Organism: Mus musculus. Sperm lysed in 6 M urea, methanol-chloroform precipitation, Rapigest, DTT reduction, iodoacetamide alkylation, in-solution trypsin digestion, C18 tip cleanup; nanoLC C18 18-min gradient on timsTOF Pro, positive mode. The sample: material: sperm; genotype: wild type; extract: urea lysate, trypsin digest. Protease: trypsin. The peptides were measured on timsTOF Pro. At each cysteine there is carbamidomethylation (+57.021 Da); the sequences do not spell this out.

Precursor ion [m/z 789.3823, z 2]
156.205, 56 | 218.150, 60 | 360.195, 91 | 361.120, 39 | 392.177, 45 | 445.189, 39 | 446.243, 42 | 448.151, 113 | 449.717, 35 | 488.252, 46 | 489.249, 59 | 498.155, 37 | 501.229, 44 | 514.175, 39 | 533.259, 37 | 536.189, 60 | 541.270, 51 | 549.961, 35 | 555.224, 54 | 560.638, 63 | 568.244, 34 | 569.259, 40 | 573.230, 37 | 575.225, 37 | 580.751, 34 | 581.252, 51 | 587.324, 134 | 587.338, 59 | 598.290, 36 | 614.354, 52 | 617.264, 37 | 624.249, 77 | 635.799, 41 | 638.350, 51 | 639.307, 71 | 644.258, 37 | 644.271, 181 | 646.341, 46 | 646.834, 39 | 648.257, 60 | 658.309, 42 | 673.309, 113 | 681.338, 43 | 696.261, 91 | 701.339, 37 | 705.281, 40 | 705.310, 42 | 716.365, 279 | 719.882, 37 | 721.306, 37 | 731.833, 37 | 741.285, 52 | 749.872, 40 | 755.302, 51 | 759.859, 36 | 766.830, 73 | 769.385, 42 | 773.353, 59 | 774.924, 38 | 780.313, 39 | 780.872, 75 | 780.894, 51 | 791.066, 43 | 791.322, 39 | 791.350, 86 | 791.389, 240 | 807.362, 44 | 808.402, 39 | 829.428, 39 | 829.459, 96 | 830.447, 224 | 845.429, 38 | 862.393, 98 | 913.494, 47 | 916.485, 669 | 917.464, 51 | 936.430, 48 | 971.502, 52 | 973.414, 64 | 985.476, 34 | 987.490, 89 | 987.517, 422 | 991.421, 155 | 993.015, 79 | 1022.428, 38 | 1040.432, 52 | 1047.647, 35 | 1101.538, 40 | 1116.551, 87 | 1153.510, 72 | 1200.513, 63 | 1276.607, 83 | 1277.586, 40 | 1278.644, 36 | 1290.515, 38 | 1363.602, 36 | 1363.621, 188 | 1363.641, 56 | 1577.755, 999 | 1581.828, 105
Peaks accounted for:
y3 +GQR	360.195
y4 +Q	488.252
y5 +V	587.324
y6 +E	716.365
y7 +L	829.459
y8 +S	916.485
y9 +A	987.517
y10 +E	1116.551
y11 +C	1276.607
y12 +S	1363.621
b8	862.393
b9 +E	991.421
y12-H2O++	673.309
b5-H2O	573.230
b6-H2O	644.271
b9-H2O	973.414
prec-NH3++	780.872
prec	1577.755
Candidates, best first:
1. TLSCEASLEVQGQR	very strong
Calculated monoisotopic mass: 1576.7515 Da | Precursor error: -0.9 ppm | Backbone bonds with an ion: 10 of 13 | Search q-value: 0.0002 | Protein: Intercellular adhesion molecule 1 (Tcam1, Q99NB3) | Residues: 372-385 | Protein's organism: Mus musculus